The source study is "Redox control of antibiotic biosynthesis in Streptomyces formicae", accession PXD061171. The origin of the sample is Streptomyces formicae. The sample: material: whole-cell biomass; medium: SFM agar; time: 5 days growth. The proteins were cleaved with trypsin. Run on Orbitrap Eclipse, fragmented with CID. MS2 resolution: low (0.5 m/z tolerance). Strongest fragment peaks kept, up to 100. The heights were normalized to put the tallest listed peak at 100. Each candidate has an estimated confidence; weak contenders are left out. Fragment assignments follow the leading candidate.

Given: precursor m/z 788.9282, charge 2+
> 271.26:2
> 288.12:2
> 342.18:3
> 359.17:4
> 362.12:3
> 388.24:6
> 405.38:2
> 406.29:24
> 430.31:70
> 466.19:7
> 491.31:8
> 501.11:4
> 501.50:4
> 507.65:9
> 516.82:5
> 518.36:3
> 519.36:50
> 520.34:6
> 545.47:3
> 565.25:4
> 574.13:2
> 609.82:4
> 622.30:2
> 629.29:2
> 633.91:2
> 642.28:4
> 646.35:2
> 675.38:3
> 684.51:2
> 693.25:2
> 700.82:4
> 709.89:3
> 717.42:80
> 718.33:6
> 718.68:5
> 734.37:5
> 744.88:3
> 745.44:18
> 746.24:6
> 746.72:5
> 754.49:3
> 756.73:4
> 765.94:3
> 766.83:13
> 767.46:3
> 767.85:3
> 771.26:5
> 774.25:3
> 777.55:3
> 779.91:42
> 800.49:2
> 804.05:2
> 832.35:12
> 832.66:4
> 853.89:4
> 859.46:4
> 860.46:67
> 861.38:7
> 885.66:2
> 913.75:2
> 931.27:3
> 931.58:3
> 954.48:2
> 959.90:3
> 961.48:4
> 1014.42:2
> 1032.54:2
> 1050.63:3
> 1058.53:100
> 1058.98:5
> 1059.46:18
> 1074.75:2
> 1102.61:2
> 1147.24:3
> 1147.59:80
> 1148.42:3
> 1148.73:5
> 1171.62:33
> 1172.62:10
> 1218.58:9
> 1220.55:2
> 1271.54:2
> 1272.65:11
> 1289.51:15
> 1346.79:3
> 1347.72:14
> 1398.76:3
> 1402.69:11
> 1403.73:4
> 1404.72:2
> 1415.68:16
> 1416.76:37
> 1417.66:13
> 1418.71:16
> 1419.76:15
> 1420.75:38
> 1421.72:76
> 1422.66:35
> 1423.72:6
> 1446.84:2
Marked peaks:
ion	m/z
y2 +LR	288.12
y4 +AA	430.31
y6 +TD	646.35
y7 +A	717.42
y8 +D	832.35
y9 +E	961.48
y10 +P	1058.53
y11 +L	1171.62
b1 +(tmtpro)-T	406.29
b2 +L	519.36
b4 +PE	745.44
b5 +D	860.46
b6 +A	931.58
b7 +T	1032.54
b8 +D	1147.59
b9 +A	1218.58
b11 +AL	1402.69
y2-NH3	271.26
y3-NH3	342.18
y6-NH3	629.29
b10-NH3	1272.65
a2	491.31
parent-H2O^2	779.91
b2 M+1	520.34
y7 M+1	718.33
b5 M+1	861.38
b8 M+1	1148.42
y11 M+1	1172.62
b11 M+1	1403.73
Best candidate: (tmtpro)-TLPEDATDAALR
How sure: 0.99
Modified residues: a TMTpro tag on the N-terminus | Elemental formula: C61[13C]7H114N16[15N]2O24 | Monoisotopic mass: 1575.8429 Da | Mass error: -0.7 ppm | Bond coverage: 11 of 11 | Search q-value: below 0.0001 | Protein: Histidine N-alpha-methyltransferase (egtD, A0A291QLZ0) | Protein positions: 9-20 | Species: Streptomyces formicae | Precursor neutral mass: 1575.842 Da